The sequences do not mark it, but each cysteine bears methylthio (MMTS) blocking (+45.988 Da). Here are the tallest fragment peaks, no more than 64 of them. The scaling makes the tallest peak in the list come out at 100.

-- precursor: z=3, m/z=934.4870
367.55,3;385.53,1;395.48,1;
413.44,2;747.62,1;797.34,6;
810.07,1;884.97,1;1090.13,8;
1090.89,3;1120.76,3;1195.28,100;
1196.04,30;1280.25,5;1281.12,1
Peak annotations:
b4 413.44
y19(2+) 1090.13
y21(2+) 1195.28
y23(2+) 1280.25
Match: ELGIPLPAELGYDKPELALRDVFDM
Posterior probability: 90%
Modified residues: none
Calculated mass: 2800.4357 Da
Precursor error: +1.2 ppm
Intensity explained: 69%
Cleavages seen: 3 of 24
Protein's organism: Bemisia tabaci
Measured neutral mass: 2800.439 Da
Residues the ladder does not order: E1-L2, G3-I4, P5-L6, P7-M25

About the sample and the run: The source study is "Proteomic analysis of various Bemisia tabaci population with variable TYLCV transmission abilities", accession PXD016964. The sample was obtained from Bemisia tabaci. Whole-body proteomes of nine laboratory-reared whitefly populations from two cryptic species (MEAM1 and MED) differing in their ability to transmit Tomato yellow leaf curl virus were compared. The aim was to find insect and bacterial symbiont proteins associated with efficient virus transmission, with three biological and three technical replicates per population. Experimental condition: material: whole adult insects; medium: cotton seedlings. Enzyme used for proteolysis: trypsin. Measured on LTQ Orbitrap Velos. Fragment masses are of low resolution, good to about 0.5 m/z.